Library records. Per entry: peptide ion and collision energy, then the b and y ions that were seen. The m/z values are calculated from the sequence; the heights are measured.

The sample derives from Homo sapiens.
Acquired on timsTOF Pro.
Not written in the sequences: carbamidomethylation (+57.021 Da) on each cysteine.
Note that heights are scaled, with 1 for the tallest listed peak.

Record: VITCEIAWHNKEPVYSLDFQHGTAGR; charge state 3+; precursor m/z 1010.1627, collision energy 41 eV
303.178	0.377 [y3]
404.225	0.469 [y4]
437.220	0.314 [y8^2+]
461.247	0.149 [y5]
594.791	0.251 [y11^2+]
598.306	1.000 [y6]
603.281	0.223 [b5]
676.323	0.469 [y12^2+]
716.365	0.063 [b6]
725.857	0.360 [y13^2+]
726.364	0.137 [y7]
741.364	0.303 [b12^2+]
774.384	0.332 [y14^2+]
789.890	0.131 [b13^2+]
873.433	0.360 [y8]
920.956	0.737 [b15^2+]
964.472	0.280 [b16^2+]
973.481	0.057 [b8]
988.460	0.126 [y9]
1021.014	0.263 [b17^2+]
1028.503	0.280 [y18^2+]
1078.528	0.206 [b18^2+]
1101.544	0.389 [y10]
1157.062	0.360 [y20^2+]
1213.604	0.314 [y21^2+]
1216.091	0.400 [b20^2+]
1351.639	0.057 [y12]
1352.678	0.086 [b11]
1363.655	0.137 [b23^2+]
1408.664	0.057 [y24^2+]
1481.721	0.057 [b12]

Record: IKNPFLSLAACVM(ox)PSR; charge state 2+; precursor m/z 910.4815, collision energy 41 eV
242.186	0.664 [b2]
506.239	0.446 [y4]
600.350	0.100 [b5]
605.308	1.000 [y5]
713.434	1.000 [b6]
765.338	0.527 [y6]
800.466	0.491 [b7]
836.375	0.291 [y7]
907.412	0.418 [y8]
913.551	0.354 [b8]
1020.497	0.409 [y9]
1107.529	0.318 [y10]
1220.613	0.473 [y11]
1464.734	0.427 [y13]
1578.777	0.382 [y14]

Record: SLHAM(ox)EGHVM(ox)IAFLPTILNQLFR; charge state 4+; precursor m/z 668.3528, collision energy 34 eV
338.182	0.098 [b3]
339.190	0.765 [y5^2+]
409.219	0.451 [b4]
440.193	0.510 [b8^2+]
489.727	0.794 [b9^2+]
551.324	0.108 [y9^2+]
563.244	0.686 [b10^2+]
563.330	0.510 [y4]
619.786	0.402 [b11^2+]
655.305	0.490 [b12^2+]
677.373	1.000 [y5]
728.839	0.971 [b13^2+]
742.319	0.235 [b7]
785.381	0.980 [b14^2+]
790.457	0.118 [y6]
833.908	0.520 [b15^2+]
884.431	0.667 [b16^2+]
903.541	0.696 [y7]
1004.589	0.392 [y8]
1238.566	0.245 [b11]

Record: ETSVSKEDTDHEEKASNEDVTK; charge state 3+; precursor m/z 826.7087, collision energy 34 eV
679.789	1.000 [b12^2+]
693.828	0.820 [y12^2+]
744.310	0.803 [b13^2+]
792.373	0.688 [y7]
863.411	0.885 [y8]
923.901	0.902 [y16^2+]
987.948	0.820 [y17^2+]

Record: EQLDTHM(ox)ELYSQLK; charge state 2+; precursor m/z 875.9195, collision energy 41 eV
258.108	0.533 [b2]
260.197	0.541 [y2]
371.193	0.402 [b3]
475.287	1.000 [y4]
486.219	0.221 [b4]
587.267	0.623 [b5]
638.351	0.418 [y5]
724.326	0.517 [b6]
751.435	0.082 [y6]
871.361	0.426 [b7]
880.477	0.197 [y7]
1027.513	0.353 [y8]
1113.488	0.418 [b9]
1164.572	0.295 [y9]
1265.620	0.344 [y10]
1276.551	0.082 [b10]
1380.646	0.115 [y11]

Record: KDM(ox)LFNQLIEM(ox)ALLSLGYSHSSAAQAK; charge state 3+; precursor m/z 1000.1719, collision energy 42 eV
346.208	0.681 [y3]
417.246	0.319 [y4]
610.307	0.884 [y12^2+]
624.818	0.957 [b10^2+]
651.317	0.710 [b5]
653.823	0.449 [y13^2+]
662.347	0.638 [y7]
698.336	0.580 [b11^2+]
799.406	0.623 [y8]
886.438	0.290 [y9]
975.507	0.753 [b17^2+]
1049.501	0.522 [y10]
1100.555	1.000 [b19^2+]
1169.084	0.841 [b20^2+]
1174.599	0.623 [y22^2+]
1419.723	0.319 [y14]

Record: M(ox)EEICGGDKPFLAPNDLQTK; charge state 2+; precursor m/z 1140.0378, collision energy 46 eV
406.128	0.672 [b3]
489.303	0.172 [y4]
519.212	0.781 [b4]
679.243	1.000 [b5]
886.463	0.578 [y8]
908.312	0.359 [b8]
1243.668	0.375 [y11]
1280.529	0.203 [b11]
1393.613	0.375 [b12]

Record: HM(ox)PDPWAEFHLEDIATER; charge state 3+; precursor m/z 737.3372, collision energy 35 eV
203.108	0.673 [y3^2+]
249.094	1.000 [b4^2+]
285.102	0.867 [b2]
382.154	0.112 [b3]
405.209	0.765 [y3]
476.246	0.602 [y4]
497.181	0.561 [b4]
542.275	0.612 [y9^2+]
589.330	0.612 [y5]
594.234	0.214 [b5]
615.809	0.796 [y10^2+]
632.764	0.735 [b10^2+]
680.331	0.643 [y11^2+]
689.306	0.133 [b11^2+]
704.357	0.439 [y6]
715.849	0.796 [y12^2+]
780.313	0.521 [b6]
811.341	0.439 [b13^2+]
833.400	0.428 [y7]
851.350	0.479 [b7]
857.415	0.612 [y14^2+]
867.883	0.571 [b14^2+]
903.401	0.102 [b15^2+]
946.484	0.510 [y8]
963.455	0.765 [y16^2+]
980.393	0.745 [b8]
1018.446	0.653 [b17^2+]
1036.973	0.561 [y17^2+]
1083.543	0.112 [y9]
1127.462	0.428 [b9]
1230.611	0.500 [y10]
1430.691	0.418 [y12]

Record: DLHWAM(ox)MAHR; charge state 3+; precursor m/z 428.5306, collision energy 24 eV
257.631	0.518 [y4^2+]
312.178	0.596 [y2]
331.149	0.823 [y5^2+]
366.177	1.000 [b3]
383.215	0.567 [y3]
459.707	0.518 [y7^2+]
514.255	0.347 [y4]
528.237	0.390 [y8^2+]
552.257	0.177 [b4]
623.294	0.447 [b5]
661.291	0.475 [y5]
732.328	0.475 [y6]
770.329	0.156 [b6]
918.407	0.326 [y7]

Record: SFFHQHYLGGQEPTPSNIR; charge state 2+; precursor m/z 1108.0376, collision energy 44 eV
519.235	0.966 [b4]
586.331	0.915 [y5]
647.294	0.881 [b5]
784.353	0.491 [b6]
784.431	0.848 [y7]
913.474	0.525 [y8]
947.416	1.000 [b7]
1060.500	0.831 [b8]
1117.521	0.712 [b9]
1155.575	0.186 [y11]
1268.659	0.441 [y12]
1302.601	0.831 [b11]

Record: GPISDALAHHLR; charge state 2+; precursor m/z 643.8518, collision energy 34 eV
268.166	0.497 [b3]
288.203	0.477 [y2]
470.225	0.641 [b5]
541.262	0.399 [b6]
562.321	0.418 [y4]
633.358	0.255 [y5]
746.442	1.000 [y6]
817.479	0.248 [y7]
862.442	0.078 [b9]
932.506	0.268 [y8]
1019.538	0.170 [y9]
1132.622	0.373 [y10]